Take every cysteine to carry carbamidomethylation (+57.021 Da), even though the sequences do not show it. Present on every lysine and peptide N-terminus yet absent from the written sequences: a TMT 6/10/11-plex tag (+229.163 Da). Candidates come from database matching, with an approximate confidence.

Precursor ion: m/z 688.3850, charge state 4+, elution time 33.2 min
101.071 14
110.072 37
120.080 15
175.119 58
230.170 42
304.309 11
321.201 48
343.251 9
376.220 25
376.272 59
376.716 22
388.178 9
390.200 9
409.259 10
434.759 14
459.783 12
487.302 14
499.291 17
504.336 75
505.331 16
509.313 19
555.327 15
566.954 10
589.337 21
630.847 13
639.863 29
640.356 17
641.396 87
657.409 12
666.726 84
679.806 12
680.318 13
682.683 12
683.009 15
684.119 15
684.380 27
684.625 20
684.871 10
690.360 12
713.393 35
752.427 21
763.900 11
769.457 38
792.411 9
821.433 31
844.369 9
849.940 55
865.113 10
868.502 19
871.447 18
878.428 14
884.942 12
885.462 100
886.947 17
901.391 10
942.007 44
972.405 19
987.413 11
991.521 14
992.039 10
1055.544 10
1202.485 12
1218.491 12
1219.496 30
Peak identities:
m/z 101.071: Q immonium
m/z 110.072: H immonium
m/z 120.080: F immonium
m/z 230.170: whole tag
m/z 321.201: y3++
m/z 376.272: y1
m/z 376.716: y4-NH3++
m/z 409.259: b3++
m/z 434.759: y5++
m/z 459.783: b4++
m/z 487.302: y2-NH3
m/z 504.336: y2
m/z 509.313: b5++
m/z 555.327: y8++
m/z 589.337: b6++
m/z 630.847: b7-H2O++
m/z 639.863: b7++
m/z 641.396: y3
m/z 684.119: prec-NH3++++
m/z 713.393: b8++
m/z 752.427: y4-NH3
m/z 769.457: y4
m/z 792.411: b17+++
m/z 821.433: b10++
m/z 849.940: b11++
m/z 885.462: b12++
m/z 942.007: b13++
m/z 991.521: b14++
Proposed peptides:
  KTETVCTFTDGALVQHQK	high
Chemical formula: C112[13C]12H203N28[15N]3O36S; Mass error: +2.5 ppm; Explained intensity: 59%; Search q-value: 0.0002; Organism: Rattus norvegicus; Order not fixed by the main ion series: K1-E3, T9-D10

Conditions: The sample was obtained from Rattus norvegicus. Recorded for this sample: material: adenohypophysis; multiplexed conditions: negative control and GnRH (gonadorelin) treated. Peptides were produced with trypsin as the protease. Instrument: Q Exactive HF; fragmentation: HCD.